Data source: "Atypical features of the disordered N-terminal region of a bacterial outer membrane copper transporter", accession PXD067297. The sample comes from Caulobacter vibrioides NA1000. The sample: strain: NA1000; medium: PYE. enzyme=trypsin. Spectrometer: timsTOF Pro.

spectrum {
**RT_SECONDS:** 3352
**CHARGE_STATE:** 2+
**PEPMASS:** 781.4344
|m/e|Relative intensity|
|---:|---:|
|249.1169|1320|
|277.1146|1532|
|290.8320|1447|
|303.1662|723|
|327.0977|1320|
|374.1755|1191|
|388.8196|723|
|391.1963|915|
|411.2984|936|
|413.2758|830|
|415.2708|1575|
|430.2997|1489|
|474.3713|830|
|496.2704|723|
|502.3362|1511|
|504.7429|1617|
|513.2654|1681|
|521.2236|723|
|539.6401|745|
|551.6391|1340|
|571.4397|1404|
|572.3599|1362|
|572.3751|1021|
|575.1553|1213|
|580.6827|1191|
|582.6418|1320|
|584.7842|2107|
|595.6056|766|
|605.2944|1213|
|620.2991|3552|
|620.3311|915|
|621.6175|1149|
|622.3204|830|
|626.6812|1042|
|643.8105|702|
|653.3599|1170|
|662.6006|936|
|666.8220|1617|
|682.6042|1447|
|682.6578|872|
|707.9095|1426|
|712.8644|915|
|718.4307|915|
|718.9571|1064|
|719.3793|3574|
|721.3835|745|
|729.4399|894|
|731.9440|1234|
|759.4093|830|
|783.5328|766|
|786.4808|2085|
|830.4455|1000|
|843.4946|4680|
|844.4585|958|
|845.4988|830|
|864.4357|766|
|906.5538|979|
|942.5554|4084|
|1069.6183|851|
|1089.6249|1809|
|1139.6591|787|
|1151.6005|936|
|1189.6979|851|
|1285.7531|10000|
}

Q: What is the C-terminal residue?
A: K = lysine.

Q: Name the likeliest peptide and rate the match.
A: FQ(+0.98)PVFVGDVAAVIAK, 98%

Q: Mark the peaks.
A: 277.1146 (b(2)), 374.1755 (b(3)), 413.2758 (y(4)-NH3), 430.2997 (y(4)), 572.3751 (y(6)), 620.2991 (b(5)), 707.9095 (y(14)(2+)), 719.3793 (b(6)), 786.4808 (y(8)), 843.4946 (y(9)), 942.5554 (y(10)), 1089.6249 (y(11)), 1285.7531 (y(13))

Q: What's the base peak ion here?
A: m/z 1285.7531 is due to y(13), that is, the last 13 residues (PVFVGDVAAVIAK), charge 1+.